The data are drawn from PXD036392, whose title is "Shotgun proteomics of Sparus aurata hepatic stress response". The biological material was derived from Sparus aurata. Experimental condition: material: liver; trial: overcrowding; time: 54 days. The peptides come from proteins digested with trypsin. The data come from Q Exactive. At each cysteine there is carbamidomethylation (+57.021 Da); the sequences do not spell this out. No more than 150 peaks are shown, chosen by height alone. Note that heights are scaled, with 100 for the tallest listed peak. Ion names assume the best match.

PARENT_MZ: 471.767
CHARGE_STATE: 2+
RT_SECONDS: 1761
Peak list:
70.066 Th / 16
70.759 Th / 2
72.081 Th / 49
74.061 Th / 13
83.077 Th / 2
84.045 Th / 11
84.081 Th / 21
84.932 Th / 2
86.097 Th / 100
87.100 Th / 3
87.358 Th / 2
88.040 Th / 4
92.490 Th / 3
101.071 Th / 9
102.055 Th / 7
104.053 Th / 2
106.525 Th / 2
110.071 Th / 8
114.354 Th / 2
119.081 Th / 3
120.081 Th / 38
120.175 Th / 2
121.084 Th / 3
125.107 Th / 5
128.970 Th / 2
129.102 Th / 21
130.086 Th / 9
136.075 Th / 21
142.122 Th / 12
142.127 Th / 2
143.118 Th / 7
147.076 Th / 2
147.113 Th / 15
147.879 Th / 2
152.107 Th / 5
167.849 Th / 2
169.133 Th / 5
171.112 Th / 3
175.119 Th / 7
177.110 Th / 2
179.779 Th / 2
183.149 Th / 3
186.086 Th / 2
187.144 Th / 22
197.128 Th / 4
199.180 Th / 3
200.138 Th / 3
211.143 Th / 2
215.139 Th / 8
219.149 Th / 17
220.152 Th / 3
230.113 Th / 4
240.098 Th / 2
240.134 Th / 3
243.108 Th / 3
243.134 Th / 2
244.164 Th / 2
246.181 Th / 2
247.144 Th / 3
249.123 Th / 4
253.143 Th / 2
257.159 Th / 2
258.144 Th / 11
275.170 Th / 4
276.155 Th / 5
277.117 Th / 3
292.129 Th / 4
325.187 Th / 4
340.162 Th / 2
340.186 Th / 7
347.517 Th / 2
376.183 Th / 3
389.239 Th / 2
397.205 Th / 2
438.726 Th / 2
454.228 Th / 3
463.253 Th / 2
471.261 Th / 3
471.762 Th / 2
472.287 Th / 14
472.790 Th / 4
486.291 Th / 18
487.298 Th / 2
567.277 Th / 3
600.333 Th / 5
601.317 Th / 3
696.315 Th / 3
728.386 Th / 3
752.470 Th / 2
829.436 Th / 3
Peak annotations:
| m/z | ion |
|---|---|
| 147.11 | y1 +K |
| 276.16 | y2 +E |
| 389.24 | y3 +L |
| 486.29 | y4 +P |
| 600.33 | y5 +N |
| 728.39 | y6 +Q |
| 829.44 | y7 +T |
| 215.14 | b2 +LT |
| 129.10 | y1-H2O |
| 130.09 | y1-NH3 |
| 258.14 | y2-H2O |
| 197.13 | b2-H2O |
| 325.19 | b3-H2O |
| 187.14 | a2 |
| 463.25 | precursor-NH3^2+ |
| 471.76 | precursor^2+ |
| 340.16 | int. QNP |
| 340.19 | int. PLE |
| 454.23 | int. NPLE |
| 70.07 | immonium P |
| 74.06 | immonium T |
| 84.05 | immonium E-H2O |
| 84.08 | immonium K-NH3 |
| 86.10 | immonium L/I |
| 101.07 | immonium Q |
| 102.06 | immonium E |
| 87.10 | immonium L/I isotope |
| 487.30 | y4 isotope |
ID: LTQNPLEK (0.99)
Modifications: none
Chemical formula: C41H71N11O14
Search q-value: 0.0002
Protein: 6-phosphofructo-2-kinase/fructose-2, 6-bisphosphatase (Q9YGX7)
Residues: 8-15
Protein's organism: Sparus aurata
Residues the ladder does not order: none